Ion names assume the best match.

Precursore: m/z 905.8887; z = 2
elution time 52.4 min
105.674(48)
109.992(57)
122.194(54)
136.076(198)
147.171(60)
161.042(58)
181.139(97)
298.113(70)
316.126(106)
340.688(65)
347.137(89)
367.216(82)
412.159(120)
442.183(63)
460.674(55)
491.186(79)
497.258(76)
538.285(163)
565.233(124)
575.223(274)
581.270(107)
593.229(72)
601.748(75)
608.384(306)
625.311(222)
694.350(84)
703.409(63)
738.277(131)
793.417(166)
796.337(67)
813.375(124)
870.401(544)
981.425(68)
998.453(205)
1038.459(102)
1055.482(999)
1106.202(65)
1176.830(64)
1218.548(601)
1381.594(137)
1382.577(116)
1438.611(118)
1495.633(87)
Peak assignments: {"imm Y": 136.076, "y1": 181.139, "b5-H2O": 298.113, "b5": 316.126, "y2": 367.216, "b7-H2O": 412.159, "y5": 538.285, "a8": 565.233, "b8-H2O": 575.223, "b8": 593.229, "y6": 625.311, "b9-H2O": 738.277, "y8-NH3": 796.337, "y8": 813.375, "y9": 870.401, "y10-NH3": 981.425, "y10": 998.453, "y11-NH3": 1038.459, "y11": 1055.482, "y12": 1218.548, "y13": 1381.594, "y14": 1438.611, "y15": 1495.633}
Match: GGGGSGGYYGQGGMSGGGWR(+6) [99%]
Elemental formula: C69[13C]6H105N25O26S
Monoisotopic mass: 1809.7585 Da
Backbone bonds with an ion: 12 of 19
From protein: Heterogeneous nuclear ribonucleoprotein H3 (HNRNPH3, P31942)
Neutral mass: 1809.763 Da

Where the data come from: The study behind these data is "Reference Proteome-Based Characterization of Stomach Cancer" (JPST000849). The specimen is from Homo sapiens. The sample: strain: SNU-16; material: cells; health: stomach cancer; fraction: fraction 6. Protease for the digest: trypsin. Acquisition: HCD on Q Exactive.